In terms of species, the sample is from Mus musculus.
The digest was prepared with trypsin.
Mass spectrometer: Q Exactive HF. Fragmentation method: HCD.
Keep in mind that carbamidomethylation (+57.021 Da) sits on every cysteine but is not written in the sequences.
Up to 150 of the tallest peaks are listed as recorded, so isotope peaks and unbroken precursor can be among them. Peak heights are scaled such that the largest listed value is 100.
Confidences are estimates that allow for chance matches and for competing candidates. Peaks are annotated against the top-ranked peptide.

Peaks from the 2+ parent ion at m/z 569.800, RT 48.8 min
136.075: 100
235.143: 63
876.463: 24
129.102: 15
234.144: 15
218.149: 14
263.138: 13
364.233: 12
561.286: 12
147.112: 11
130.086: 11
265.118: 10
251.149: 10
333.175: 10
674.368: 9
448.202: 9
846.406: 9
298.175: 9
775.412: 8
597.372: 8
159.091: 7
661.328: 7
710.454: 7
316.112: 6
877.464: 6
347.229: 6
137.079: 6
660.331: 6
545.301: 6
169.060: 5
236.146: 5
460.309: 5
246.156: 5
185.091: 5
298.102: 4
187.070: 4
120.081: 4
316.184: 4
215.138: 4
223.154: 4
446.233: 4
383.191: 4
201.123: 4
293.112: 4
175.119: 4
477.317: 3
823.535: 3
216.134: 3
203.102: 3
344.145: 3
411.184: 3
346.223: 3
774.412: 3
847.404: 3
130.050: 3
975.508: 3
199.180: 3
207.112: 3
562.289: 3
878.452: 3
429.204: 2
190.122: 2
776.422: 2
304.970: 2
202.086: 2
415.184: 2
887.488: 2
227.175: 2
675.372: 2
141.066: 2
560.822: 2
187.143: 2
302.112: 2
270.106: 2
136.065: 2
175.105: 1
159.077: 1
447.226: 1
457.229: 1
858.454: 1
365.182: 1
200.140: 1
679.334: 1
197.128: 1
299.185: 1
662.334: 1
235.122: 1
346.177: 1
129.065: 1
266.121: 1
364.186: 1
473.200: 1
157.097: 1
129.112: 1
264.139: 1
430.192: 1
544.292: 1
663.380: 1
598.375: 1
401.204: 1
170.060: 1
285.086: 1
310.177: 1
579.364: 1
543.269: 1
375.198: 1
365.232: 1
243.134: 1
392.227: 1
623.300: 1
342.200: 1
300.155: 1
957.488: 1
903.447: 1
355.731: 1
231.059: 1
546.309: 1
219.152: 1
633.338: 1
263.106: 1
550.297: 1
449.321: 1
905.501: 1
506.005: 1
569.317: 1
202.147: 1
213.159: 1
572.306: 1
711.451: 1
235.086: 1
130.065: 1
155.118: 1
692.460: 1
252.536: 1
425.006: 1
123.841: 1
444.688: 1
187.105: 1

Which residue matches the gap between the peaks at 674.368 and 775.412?
Between the peaks lies a gap of 101.044, matching threonine (T), for which the residue mass is 101.048.

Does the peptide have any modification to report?
No modification to report.

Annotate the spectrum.
y1 +K (147.112), y2 +A (218.149), y3 +D (333.175), y4 +D (448.202), y5 +L (561.286), y6 +I (674.368), y7 +T (775.412), y8 +T (876.463), b2 +YV (263.138), b3 +T (364.186), y1-H2O (129.102), y1-NH3 (130.086), y2-H2O (200.140), y2-NH3 (201.123), y4-H2O (430.192), y5-H2O (543.269), y8-H2O (858.454), b3-H2O (346.177), b4-H2O (447.226), b8-H2O (903.447), a2 (235.143), internal TT-H2O (185.091), internal TI-CO (187.143), internal TI-H2O (197.128), internal IL-CO (199.180), internal TT (203.102), internal TI (215.138), internal IL (227.175), internal DD (231.059), internal TTI-H2O (298.175), internal TTI (316.184), internal ILD (342.200), internal LDD (344.145), internal ILDD (457.229), immonium Y (136.075), immonium Y iso1 (137.079), y2 iso1 (219.152), a2 iso1 (236.146), b2 iso1 (264.139), y5 iso1 (562.289), y6 iso1 (675.372), y7 iso1 (776.422), y8 iso1 (877.464)

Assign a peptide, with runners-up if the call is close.
  YVTTILDDAK (99%)
Probably co-isolated: EGEIIHLISK [z=2] - b2 (187.070), y2 (234.144), b3 (316.112), y3 (347.229), y4 (460.309), y5 (597.372), b6 (679.334), y6 (710.454), y7 (823.535), b8 (905.501)